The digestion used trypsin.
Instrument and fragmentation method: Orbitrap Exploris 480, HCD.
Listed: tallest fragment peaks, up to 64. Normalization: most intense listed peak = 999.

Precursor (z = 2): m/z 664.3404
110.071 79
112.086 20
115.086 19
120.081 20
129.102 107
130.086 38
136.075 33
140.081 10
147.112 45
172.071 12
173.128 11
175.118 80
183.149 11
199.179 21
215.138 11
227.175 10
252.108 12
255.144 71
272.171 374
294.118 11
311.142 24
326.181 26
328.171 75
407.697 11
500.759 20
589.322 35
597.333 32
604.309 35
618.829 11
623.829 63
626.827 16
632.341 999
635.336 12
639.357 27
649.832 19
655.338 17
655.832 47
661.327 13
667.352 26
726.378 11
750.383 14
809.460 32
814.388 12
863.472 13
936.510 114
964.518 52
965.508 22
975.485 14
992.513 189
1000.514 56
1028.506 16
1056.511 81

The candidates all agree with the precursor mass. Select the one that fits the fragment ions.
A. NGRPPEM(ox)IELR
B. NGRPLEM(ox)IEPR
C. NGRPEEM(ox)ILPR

B, i.e. NGRPLEM(ox)IEPR. Looking at matched b and y ions, we get 5 for A, 11 for B and 7 for C.

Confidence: 99%
Assignments: 112.086 [imm R-NH3]; 172.071 [b2]; 175.118 [y1]; 255.144 [y2-NH3]; 272.171 [y2]; 311.142 [b3-NH3]; 328.171 [b3]; 407.697 [b7++]; 500.759 [y8++]; 597.333 [y5-CH4SO]; 632.341 [p-CH4SO++]; 639.357 [a6]; 655.338 [p-H2O++]; 655.832 [p-NH3++]; 661.327 [y5]; 667.352 [b6]; 726.378 [y6-CH4SO]; 750.383 [b7-CH4SO]; 814.388 [b7]; 863.472 [b8-CH4SO]; 936.510 [y8-CH4SO]; 992.513 [b9-CH4SO]; 1000.514 [y8]; 1056.511 [b9]